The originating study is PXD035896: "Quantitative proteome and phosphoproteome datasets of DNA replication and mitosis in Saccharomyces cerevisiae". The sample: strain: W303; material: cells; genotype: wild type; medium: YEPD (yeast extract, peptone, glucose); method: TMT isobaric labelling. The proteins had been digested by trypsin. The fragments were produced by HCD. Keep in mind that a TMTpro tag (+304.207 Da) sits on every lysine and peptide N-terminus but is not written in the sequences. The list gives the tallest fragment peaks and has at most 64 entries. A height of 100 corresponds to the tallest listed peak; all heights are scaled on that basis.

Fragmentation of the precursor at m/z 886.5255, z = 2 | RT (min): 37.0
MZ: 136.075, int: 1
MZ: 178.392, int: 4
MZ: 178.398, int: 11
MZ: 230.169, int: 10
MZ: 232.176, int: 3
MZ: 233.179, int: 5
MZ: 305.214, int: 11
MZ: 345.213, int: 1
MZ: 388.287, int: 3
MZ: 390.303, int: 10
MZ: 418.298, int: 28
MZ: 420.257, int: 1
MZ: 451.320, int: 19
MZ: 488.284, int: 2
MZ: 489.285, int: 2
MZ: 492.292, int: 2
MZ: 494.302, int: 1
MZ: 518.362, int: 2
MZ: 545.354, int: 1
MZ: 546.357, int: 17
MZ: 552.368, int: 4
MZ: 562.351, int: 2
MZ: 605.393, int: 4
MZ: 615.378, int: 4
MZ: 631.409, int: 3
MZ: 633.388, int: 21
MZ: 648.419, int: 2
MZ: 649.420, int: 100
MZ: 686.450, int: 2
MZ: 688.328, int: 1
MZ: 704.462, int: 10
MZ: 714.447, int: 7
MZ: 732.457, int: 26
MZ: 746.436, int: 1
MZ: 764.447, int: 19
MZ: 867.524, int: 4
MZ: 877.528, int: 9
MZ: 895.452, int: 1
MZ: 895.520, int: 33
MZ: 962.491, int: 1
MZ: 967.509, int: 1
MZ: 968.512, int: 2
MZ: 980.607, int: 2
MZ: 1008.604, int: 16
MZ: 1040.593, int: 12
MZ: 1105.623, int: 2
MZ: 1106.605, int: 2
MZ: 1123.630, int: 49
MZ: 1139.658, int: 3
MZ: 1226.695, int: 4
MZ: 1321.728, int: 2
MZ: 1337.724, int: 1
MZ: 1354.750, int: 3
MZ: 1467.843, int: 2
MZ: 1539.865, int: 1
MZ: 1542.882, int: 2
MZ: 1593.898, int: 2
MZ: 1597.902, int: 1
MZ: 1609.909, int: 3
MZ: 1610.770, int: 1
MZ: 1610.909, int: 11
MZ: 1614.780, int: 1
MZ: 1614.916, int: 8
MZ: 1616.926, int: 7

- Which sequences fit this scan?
  LQSVYIDPTK
How sure: 99%

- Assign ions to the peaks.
  y3 at 649.42; b7 at 1123.63; b5 at 895.52; b1 at 418.30; b4 at 732.46; b3 at 633.39; y4 at 764.45; y1 at 451.32; b2 at 546.36; b6 at 1008.60; y6 at 1040.59; whole tag at 305.21; a1 at 390.30; a4 at 704.46; y5 at 877.53; b4-H2O at 714.45; a5 at 867.52; y8 at 1226.70; b3-H2O at 615.38; a3 at 605.39; y2 at 552.37; y9 at 1354.75; y3-H2O at 631.41; y7 at 1139.66; a6 at 980.61; b7-NH3 at 1106.61; b7-H2O at 1105.62; a2 at 518.36; b9 at 1321.73; y9-NH3 at 1337.72; Imm-Y at 136.08; y4-H2O at 746.44